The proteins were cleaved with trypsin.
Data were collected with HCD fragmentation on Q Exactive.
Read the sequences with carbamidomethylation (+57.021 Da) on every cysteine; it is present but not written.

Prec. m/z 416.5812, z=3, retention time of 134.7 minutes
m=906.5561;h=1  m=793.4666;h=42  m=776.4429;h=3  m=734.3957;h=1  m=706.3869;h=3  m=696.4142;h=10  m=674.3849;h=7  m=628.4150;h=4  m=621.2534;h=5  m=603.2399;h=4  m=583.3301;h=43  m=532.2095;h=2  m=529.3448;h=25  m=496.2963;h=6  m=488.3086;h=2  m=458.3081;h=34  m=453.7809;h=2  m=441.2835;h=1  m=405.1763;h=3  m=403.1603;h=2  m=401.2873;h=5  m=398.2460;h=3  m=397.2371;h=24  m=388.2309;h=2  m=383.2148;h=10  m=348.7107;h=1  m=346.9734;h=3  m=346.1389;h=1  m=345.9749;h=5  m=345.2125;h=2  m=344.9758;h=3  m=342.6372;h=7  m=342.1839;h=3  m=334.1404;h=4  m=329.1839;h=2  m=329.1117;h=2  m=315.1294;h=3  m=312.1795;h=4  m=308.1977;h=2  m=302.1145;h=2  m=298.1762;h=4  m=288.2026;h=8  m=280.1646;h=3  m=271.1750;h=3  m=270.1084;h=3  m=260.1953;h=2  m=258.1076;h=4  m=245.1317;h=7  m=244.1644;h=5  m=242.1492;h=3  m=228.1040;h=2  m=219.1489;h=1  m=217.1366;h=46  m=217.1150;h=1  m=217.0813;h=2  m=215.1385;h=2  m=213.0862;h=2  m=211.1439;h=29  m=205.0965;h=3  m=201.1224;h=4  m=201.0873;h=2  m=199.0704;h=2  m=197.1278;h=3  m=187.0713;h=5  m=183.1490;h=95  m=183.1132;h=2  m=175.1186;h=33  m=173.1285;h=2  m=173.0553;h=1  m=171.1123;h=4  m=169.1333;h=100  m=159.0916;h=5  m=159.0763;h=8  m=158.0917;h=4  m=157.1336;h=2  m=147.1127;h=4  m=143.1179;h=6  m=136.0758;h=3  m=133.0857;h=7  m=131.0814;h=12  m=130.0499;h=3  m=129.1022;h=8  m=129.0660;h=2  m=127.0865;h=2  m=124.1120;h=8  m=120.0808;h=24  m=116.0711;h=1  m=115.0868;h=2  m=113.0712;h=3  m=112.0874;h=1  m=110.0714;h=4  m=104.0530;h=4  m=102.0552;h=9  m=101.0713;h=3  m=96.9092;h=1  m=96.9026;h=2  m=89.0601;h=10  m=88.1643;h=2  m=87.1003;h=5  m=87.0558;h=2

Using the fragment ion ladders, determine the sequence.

Precursor at m/z 416.5812 and 3+, hence neutral mass 1246.722 Da.

Series: y; read from: C-terminus; start: water plus a proton (19.018):
y1 175.1186: +156.1008 = R
y2 312.1795: +137.0609 = H
y3 383.2148: +71.0353 = A
y4 496.2963: +113.0815 = L/I
y5 583.3301: +87.0338 = S
y6 696.4142: +113.0841 = L/I
y7 793.4666: +97.0524 = P
y8 906.5561: +113.0895 = L/I
Beyond the last y ion, up to the whole peptide (MH+): 341.17 = a stretch of undetermined residues

b ions read from the N-terminal end; the starting point is a proton (1.007):
b2 245.1317: +244.1244 = possibly F + P, or L/I + M
b3 342.1839: +97.0522 = P

The steps fix [244.1244 Da]PLPLSLAHR, where a mass stands for residues that they leave open. Any L could be I.

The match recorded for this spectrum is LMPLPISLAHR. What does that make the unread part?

244.1244 = LM (calculated 244.125)
Whole peptide: calculated 1246.722 Da, measured 1246.722.

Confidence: 99%
Marked peaks:
175.12,y1
312.18,y2
383.21,y3
496.30,y4
583.33,y5
696.41,y6
348.71,y6(2+)
793.47,y7
397.24,y7(2+)
906.56,y8
453.78,y8(2+)
245.13,b2
342.18,b3
158.09,y1-17
776.44,y7-17
388.23,y7-18(2+)
217.14,a2
280.16,int PIS-18
298.18,int PIS
308.20,int PLP
104.05,imm(M)
110.07,imm(H)
112.09,imm(R-17)